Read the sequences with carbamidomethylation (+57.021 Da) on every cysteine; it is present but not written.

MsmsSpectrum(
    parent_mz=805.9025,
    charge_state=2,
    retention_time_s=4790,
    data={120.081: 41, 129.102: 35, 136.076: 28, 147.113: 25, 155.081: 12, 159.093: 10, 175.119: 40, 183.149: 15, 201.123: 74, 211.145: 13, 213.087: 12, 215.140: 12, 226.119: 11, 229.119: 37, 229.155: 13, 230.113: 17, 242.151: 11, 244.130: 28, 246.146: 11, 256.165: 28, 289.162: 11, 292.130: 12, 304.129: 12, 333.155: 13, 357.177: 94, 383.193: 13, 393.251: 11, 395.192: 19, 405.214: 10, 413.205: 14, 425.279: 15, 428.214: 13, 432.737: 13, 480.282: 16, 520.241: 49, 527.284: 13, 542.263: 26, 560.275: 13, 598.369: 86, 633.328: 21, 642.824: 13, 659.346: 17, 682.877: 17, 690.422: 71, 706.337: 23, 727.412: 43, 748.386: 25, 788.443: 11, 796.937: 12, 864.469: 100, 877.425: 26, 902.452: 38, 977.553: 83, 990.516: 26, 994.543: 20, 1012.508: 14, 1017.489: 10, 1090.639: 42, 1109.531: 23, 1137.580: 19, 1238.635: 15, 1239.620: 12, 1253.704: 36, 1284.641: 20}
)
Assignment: SGVETFLESSVEAQK
Probability: 90%
Formula: C69H111N17O27 | Cleavages seen: 7 of 14 | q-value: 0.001 | Precursor neutral mass: 1609.790 Da | Order taken from the database: S1-V3, S9-Q14
Peak annotations:
- 120.081: Imm-F
- 129.102: y1-H2O
- 244.130: b3
- 990.516: y9
- 877.425: y8
- 748.386: y7
- 147.113: y1
- 1137.580: y10
- 1238.635: y11
- 226.119: b3-H2O

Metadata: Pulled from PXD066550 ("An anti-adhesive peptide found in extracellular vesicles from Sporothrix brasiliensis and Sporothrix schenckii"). Derived from Sporothrix sp. Enzyme: trypsin. Fragment spectra were generated by HCD and measured on Orbitrap Exploris 480.